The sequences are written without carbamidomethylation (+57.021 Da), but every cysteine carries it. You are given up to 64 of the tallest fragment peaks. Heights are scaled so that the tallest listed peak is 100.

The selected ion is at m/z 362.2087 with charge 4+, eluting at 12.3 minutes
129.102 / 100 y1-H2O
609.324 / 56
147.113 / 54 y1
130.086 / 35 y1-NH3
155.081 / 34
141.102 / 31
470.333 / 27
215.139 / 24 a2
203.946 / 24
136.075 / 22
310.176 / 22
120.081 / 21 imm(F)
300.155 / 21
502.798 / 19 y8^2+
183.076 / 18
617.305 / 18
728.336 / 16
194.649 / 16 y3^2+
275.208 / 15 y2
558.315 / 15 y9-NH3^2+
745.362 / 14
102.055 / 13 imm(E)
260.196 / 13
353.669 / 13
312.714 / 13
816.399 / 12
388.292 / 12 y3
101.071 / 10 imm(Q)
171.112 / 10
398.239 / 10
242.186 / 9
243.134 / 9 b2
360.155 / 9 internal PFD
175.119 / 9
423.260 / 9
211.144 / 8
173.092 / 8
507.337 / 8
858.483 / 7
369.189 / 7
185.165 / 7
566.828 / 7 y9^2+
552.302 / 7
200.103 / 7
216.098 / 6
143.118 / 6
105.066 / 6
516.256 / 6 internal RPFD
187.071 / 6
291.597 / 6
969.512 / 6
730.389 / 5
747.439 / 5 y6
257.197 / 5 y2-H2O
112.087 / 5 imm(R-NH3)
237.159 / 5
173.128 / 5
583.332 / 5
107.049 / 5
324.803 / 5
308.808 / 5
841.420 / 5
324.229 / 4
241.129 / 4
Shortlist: {"LEAQTRPFDLKK": 0.99}
Chemical formula: C65H108N18O19
Calculated monoisotopic mass: 1444.8038 Da
Precursor error: +1.3 ppm
Backbone bonds with an ion: 7 of 11
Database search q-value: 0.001
Protein: Myosin-7 (Myh7, Q91Z83)
Organism: Mus musculus

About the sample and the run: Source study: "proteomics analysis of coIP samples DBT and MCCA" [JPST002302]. The sample material stems from Mus musculus. Experimental condition: treatment: IgG control pull-down. Enzymatic digestion was performed using trypsin. Fragmentation was carried out by HCD, with Q Exactive as the instrument.